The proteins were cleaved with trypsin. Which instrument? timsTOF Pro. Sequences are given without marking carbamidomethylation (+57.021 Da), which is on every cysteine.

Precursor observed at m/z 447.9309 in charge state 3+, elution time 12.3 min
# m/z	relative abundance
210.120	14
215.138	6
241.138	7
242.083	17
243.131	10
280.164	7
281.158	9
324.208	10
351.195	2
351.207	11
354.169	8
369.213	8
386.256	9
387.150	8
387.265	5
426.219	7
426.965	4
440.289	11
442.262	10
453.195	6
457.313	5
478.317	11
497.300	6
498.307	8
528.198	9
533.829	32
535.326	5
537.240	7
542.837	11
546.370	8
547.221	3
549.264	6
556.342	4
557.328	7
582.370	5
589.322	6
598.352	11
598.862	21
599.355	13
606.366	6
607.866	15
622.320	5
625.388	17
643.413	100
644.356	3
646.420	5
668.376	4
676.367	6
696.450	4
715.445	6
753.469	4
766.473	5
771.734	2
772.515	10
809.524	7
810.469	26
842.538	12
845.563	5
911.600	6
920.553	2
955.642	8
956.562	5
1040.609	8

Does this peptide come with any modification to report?
Nope.

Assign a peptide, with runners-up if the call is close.
  GAEELAKPATVKK (prob. 0.99)

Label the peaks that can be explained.
y6 (643.41) | y10-H2O 2+ (533.83) | y8 (842.54) | y11-H2O 2+ (598.35) | y9 2+ (478.32) | y10 2+ (542.84) | int. ELAK (442.26) | y7 2+ (386.26) | int. PATV (369.21) | b4 (387.15) | b12-H2O 2+ (589.32) | y4-H2O (457.31)

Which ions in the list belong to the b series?
b4.

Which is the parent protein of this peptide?
Tetratricopeptide repeat-containing protein (SAMN05444388_1117, A0A1M5T6F1), residues 499 to 511.

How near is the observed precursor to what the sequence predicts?
The calculated value is m/z 447.9294, and the resulting error is +3.4 ppm.